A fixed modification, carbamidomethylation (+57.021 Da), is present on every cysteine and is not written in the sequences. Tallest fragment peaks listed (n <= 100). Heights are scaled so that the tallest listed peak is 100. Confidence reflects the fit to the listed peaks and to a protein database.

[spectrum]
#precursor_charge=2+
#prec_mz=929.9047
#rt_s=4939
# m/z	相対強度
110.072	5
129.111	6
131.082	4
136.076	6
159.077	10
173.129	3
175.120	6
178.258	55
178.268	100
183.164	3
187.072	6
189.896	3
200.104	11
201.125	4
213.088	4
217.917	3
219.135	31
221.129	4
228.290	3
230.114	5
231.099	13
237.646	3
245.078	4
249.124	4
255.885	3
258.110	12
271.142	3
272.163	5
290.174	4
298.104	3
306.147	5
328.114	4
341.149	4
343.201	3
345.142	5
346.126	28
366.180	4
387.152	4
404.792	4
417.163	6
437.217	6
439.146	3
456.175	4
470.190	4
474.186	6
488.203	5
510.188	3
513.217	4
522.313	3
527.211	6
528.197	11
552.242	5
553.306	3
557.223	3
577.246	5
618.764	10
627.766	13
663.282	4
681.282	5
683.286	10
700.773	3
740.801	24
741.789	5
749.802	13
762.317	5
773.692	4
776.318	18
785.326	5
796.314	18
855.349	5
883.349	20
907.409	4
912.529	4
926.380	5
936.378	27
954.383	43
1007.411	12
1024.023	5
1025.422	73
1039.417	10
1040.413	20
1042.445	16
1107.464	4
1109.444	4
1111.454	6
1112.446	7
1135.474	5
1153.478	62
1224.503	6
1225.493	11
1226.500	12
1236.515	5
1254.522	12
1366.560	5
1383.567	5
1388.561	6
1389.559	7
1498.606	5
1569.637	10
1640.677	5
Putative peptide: LDHADEDSAAQTEDAASL, very strong, 99%
Elemental formula: C74H115N21O35; Theoretical neutral mass: 1857.7864 Da; Explained intensity: 60%; Backbone bonds with an ion: 14 of 17; Source protein: Universal stress protein (RHE_PB00096, Q2K219); Position in protein: 173-190; Protein's organism: Rhizobium etli; Precursor neutral mass: 1857.795 Da
Assignments: 1025.422 -> b10 | 1153.478 -> b11 | 954.383 -> b9 | 219.135 -> y2 | 346.126 -> internal TED | 936.378 -> b9-H2O | 740.801 -> b14-H2O^2+ | 883.349 -> b8 | 776.318 -> b15-H2O^2+ | 796.314 -> b7 | 749.802 -> b14^2+ | 231.099 -> internal TE | 627.766 -> b12^2+ | 1007.411 -> b10-H2O | 1254.522 -> b12 | 258.110 -> internal DAA | 200.104 -> internal AQ | 159.077 -> internal SA | 1569.637 -> b15 | 683.286 -> b13-H2O^2+ | 618.764 -> b12-H2O^2+ | 187.072 -> internal AD | 474.186 -> internal QTED | 417.163 -> internal TEDA | 437.217 -> b4 | 1135.474 -> b11-H2O | 1498.606 -> b14 | 1236.515 -> b12-H2O | 1383.567 -> b13 | 552.242 -> b5 | 110.072 -> imm. H | 681.282 -> b6 | 345.142 -> internal DSAA | 1640.677 -> b16 | 785.326 -> b15^2+ | 577.246 -> b11^2+ | 1366.560 -> b13-NH3 | 230.114 -> internal QT | 855.349 -> b17-H2O^2+ | 272.163 -> y3-H2O | 245.078 -> internal DE | 328.114 -> internal TED-H2O | 201.125 -> a2 | 290.174 -> y3 | 213.088 -> internal TE-H2O | 663.282 -> b6-H2O | 387.152 -> internal EDAA | 513.217 -> b10^2+ | 366.180 -> b3 | 131.082 -> internal SA-CO | 343.201 -> y4-H2O | 271.142 -> internal AAQ

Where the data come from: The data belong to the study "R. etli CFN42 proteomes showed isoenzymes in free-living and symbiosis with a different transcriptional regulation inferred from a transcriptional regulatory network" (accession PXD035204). The biological source of the sample is Rhizobium etli CFN 42. Sample details: strain: CFN42; material: bacteroids from root nodules; setting: symbiosis with Phaseolus vulgaris; time: 18 days post-inoculation. Protein cleavage by trypsin. Acquisition details: instrument LTQ, fragmentation HCD.